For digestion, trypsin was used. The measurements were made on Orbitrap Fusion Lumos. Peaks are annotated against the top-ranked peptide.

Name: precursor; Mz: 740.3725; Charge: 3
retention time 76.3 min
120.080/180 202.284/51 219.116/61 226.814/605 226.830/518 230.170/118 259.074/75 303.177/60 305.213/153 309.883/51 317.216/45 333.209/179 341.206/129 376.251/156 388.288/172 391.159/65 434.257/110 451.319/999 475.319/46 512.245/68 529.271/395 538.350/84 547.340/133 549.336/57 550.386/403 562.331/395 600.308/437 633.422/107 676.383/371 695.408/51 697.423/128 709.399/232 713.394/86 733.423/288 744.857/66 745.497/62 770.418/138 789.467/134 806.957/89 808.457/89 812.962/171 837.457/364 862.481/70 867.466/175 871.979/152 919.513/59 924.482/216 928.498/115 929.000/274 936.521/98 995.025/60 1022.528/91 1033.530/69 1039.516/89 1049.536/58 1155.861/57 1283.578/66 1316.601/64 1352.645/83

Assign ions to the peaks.
y5 (600.308), y4 (529.271), b2 (562.331), b4 (837.457), b3 (709.399), y9 (924.482), imm. F (120.080), y8 (867.466), b1 (376.251), tag ion (305.213), y7 (770.418), b5 (936.521), y10 (1039.516), y6 (713.394), b9 (1352.645), y4-NH3 (512.245), y12 (1283.578), y2 (303.177)

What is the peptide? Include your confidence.
[TMTpro]-AWFQVEDDGPGIAPEQR
Confidence in the match: secure, 99%

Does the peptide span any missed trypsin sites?
No missed cleavages.

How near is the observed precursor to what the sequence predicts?
The m/z calculates to 740.3733, so the error is -1.0 ppm.

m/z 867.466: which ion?
At m/z 867.466: y8, corresponding to the last 8 residues (PGIAPEQR), charge 1+.